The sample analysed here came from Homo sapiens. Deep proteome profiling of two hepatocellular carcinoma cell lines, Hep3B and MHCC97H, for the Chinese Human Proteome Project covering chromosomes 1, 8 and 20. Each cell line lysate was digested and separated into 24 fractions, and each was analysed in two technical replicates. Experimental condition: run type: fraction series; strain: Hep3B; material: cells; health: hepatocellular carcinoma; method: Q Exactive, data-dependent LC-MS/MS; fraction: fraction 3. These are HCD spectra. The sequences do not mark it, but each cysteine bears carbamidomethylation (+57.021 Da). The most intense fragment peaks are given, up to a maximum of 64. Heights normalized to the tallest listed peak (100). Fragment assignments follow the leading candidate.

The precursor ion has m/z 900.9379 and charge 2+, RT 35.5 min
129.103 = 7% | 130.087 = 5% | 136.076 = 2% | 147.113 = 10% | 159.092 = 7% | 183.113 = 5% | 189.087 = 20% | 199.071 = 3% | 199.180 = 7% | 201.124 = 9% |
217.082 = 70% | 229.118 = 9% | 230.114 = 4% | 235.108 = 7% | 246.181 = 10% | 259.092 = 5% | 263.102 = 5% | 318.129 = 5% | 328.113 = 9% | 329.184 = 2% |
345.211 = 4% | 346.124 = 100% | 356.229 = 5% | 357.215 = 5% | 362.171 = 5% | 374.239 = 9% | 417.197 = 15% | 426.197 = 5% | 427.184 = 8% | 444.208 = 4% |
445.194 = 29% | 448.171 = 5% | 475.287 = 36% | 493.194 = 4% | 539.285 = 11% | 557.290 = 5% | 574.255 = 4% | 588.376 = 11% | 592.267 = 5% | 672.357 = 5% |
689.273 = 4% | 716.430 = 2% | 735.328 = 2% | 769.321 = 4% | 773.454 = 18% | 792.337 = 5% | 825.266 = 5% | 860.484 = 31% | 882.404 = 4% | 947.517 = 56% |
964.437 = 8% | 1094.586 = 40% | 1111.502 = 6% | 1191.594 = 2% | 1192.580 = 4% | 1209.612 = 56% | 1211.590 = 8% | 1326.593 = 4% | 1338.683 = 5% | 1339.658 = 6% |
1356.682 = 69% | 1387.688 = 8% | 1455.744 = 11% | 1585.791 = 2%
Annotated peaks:
m/z 147.11: y1
m/z 246.18: y2
m/z 374.24: y3
m/z 475.29: y4
m/z 588.38: y5
m/z 716.43: y6
m/z 773.45: y7
m/z 860.48: y8
m/z 947.52: y9
m/z 1094.59: y10
m/z 1209.61: y11
m/z 1356.68: y12
m/z 1455.74: y13
m/z 217.08: b2
m/z 346.12: b3
m/z 445.19: b4
m/z 592.27: b5
m/z 1326.59: b12
m/z 129.10: y1-H2O
m/z 130.09: y1-NH3
m/z 356.23: y3-H2O
m/z 357.22: y3-NH3
m/z 539.29: y10-NH3 2+
m/z 1191.59: y11-H2O
m/z 1192.58: y11-NH3
m/z 1338.68: y12-H2O
m/z 1339.66: y12-NH3
m/z 199.07: b2-H2O
m/z 328.11: b3-H2O
m/z 427.18: b4-H2O
m/z 574.26: b5-H2O
m/z 689.27: b6-H2O
m/z 189.09: a2
m/z 318.13: a3
m/z 417.20: a4
m/z 201.12: EV-CO internal
m/z 229.12: EV internal
m/z 230.11: TQ internal
m/z 235.11: FS internal
m/z 259.09: EE internal
m/z 263.10: FD internal
m/z 329.18: TQV internal
m/z 362.17: VFD internal
What it could be:
1. SEEVFDFSSGQITQVK (confidence 99%)
Modified residues: none; Molecular formula: C79H121N19O29; Protein's organism: Homo sapiens